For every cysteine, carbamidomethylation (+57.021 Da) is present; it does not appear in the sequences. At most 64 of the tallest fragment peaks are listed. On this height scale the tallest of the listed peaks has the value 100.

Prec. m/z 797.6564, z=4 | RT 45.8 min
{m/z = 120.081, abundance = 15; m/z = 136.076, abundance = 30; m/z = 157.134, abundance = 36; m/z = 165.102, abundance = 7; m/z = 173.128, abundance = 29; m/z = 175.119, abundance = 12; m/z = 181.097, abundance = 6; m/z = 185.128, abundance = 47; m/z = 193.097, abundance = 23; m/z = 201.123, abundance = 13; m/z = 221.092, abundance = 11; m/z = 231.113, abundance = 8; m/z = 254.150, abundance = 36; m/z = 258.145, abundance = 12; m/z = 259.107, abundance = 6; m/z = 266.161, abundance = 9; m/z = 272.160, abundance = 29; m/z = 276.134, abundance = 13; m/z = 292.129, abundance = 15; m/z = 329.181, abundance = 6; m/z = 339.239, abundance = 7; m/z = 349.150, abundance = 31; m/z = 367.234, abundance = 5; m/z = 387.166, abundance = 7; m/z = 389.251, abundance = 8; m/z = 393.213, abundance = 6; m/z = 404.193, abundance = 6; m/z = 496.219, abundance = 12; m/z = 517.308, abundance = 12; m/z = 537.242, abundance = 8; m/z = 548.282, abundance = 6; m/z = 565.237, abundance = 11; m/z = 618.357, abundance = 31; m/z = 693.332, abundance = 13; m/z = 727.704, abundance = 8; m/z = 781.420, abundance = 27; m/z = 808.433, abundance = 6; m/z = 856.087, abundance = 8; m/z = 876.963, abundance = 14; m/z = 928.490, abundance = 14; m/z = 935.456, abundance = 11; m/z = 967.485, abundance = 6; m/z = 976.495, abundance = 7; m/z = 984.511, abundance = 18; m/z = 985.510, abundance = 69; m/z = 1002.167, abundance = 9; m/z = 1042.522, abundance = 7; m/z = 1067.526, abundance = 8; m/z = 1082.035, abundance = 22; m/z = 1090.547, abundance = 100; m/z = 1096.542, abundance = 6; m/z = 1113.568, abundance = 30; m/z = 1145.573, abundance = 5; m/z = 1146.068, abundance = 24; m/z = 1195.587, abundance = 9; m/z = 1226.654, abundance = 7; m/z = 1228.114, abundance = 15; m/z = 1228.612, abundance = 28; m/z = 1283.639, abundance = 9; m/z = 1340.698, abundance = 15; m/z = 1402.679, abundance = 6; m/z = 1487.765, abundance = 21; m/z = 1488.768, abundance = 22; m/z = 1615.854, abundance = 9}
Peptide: LASLGYQFQPDSQHKFNIQGFYTQTLR - 0.99
Modified residues: none
Elemental formula: C146H215N39O42
Calculated mass: 3186.5887 Da
Precursor mass error: +2.4 ppm
Bonds covered: 18 of 26
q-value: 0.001
Protein: Fe(3+) dicitrate transport protein FecA (fecA, P13036)
Protein's organism: Escherichia coli
Residues whose order the peaks leave open: L1-A2, L4-Q7, F8-Q9, P10-D11, S12-Q13, T25-L26
Assigned peaks:
175.119 → y1
389.251 → y3
517.308 → y4
618.357 → y5
781.420 → y6
928.490 → y7
985.510 → y8
1113.568 → y9
1226.654 → y10
1340.698 → y11
1487.765 → y12
1615.854 → y13
808.433 → y13²⁺
876.963 → y14²⁺
984.511 → y16²⁺
1090.547 → y18²⁺
1228.114 → y20²⁺
185.128 → b2
272.160 → b3
1096.542 → y9-NH3
548.282 → y9-H2O²⁺
1082.035 → y18-NH3²⁺
1145.573 → y19-H2O²⁺
1146.068 → y19-NH3²⁺
1283.639 → y21-NH3²⁺
254.150 → b3-H2O
367.234 → b4-H2O
1195.587 → b21-NH3²⁺
157.134 → a2
173.128 → int SL-CO
193.097 → int GY-CO
201.123 → int SL
221.092 → int GY
258.145 → int SLG
266.161 → int HK
276.134 → int QF
292.129 → int YQ
329.181 → int ASLG
349.150 → int GYQ
404.193 → int QFQ
496.219 → int GYQF
565.237 → int PDSQH
693.332 → int PDSQHK
120.081 → immonium F
136.076 → immonium Y
1228.612 → y20²⁺ iso1
1488.768 → y12 iso1

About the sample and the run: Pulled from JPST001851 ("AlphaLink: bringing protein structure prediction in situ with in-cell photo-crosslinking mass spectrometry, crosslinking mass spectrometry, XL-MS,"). The specimen is from Escherichia coli. The sample: run type: fraction series; strain: K12; material: cells; treatment: photo-leucine labelling and in-cell UV crosslinking; dose: 0.75 mM photo-leucine; time: 22 h growth; medium: M9 minimal medium with 0.2% glucose; extract: membrane fraction, crosslinked peptides enriched by SCX and SEC; fraction: SCX18_SEC6. The protein sample was treated with trypsin for digestion. The measurements were made on Orbitrap Fusion Lumos.